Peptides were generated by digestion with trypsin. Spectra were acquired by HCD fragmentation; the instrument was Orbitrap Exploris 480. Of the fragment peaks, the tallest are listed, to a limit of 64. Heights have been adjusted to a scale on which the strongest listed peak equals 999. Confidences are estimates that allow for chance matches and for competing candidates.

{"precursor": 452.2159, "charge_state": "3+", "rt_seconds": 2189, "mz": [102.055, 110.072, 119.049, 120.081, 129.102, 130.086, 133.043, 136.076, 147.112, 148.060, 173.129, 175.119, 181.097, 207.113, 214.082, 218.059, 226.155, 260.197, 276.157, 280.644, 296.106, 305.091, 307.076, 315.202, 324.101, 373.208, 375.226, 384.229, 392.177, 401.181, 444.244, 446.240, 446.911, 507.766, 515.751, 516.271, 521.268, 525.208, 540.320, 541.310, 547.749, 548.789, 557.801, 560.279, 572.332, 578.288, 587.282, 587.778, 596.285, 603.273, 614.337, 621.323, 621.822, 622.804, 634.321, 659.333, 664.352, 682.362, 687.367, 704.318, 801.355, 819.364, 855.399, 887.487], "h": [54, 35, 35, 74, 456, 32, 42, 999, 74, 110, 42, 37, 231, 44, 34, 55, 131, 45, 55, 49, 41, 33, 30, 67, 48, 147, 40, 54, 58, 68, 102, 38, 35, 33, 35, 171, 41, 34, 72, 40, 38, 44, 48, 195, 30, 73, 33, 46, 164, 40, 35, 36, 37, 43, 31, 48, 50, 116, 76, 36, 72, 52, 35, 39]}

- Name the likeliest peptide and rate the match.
    YC(+57.02)GSSLDKAPKE | 0.99

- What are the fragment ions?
  Imm-E at 102.055; Imm-C(cam) at 133.043; Imm-Y at 136.076; y1+ at 148.060; y2+ at 276.157; a2+ at 296.106; internal-C(+57.02)GS at 305.091; b2+ at 324.101; y3+ at 373.208; y4+ at 444.244; y10++ at 516.271; y11-H2O++ at 587.282; y11-NH3++ at 587.778; y11++ at 596.285; y6+ at 687.367; y8+ at 887.487

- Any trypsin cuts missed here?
  Cleavage did not occur after K8 and K11; the total is 2.

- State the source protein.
  Cyclic nucleotide-gated potassium channel (BILFYP9_04561, A0A6N2XFM6, Bacteroides intestinalis), residues 274 to 285 (not unique: other genes encoding it, 4).